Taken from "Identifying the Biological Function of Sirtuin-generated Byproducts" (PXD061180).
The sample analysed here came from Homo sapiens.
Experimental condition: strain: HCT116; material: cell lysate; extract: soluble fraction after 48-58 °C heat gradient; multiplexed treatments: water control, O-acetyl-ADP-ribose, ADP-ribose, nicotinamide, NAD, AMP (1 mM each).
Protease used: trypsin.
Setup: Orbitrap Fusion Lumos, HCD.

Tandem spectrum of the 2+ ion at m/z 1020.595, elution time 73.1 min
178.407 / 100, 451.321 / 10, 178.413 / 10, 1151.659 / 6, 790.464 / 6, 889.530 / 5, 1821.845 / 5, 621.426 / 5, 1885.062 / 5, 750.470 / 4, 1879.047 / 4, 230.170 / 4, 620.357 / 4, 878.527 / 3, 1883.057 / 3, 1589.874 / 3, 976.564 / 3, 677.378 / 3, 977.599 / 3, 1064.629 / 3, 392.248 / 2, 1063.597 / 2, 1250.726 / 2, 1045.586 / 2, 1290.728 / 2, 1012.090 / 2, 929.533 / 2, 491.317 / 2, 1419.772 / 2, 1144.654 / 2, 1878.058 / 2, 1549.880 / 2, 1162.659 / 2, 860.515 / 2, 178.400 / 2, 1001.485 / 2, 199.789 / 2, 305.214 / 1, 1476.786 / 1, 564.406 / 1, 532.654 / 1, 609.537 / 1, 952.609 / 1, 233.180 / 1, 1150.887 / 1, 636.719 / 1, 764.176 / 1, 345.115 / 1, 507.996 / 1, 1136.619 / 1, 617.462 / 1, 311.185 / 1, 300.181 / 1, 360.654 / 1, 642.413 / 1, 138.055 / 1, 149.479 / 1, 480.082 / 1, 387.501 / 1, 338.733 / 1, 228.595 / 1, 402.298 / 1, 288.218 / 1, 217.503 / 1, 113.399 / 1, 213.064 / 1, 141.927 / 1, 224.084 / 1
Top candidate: (tmtpro)-SVEGLVSSVQEGIK(tmtpro) (confidence 0.99)
Mods: a TMTpro tag on the N-terminus and a TMTpro tag on K14 | Elemental formula: C77[13C]14H156N18[15N]4O29 | Monoisotopic mass: 2039.1760 Da | Backbone bonds with an ion: 13 of 13 | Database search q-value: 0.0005 | Source protein: Amidophosphoribosyltransferase (PPAT, Q06203) | Taxon: Homo sapiens | Observed mass: 2039.175 Da | Order taken from the database: none
Peak assignments:
y1 451.321
y2 564.406
y3 621.426
y4 750.470
y5 878.527
y6 977.599
y7 1064.629
y8 1151.659
y9 1250.726
y12 1549.880
b1 392.248
b2 491.317
b3 620.357
b4 677.378
b5 790.464
b6 889.530
b7 976.564
b8 1063.597
b9 1162.659
b10 1290.728
b11 1419.772
b12 1476.786
b13 1589.874
y5-H2O 860.515
b8-H2O 1045.586
b9-H2O 1144.654
precursor-NH3^2+ 1012.090
whole tag 305.214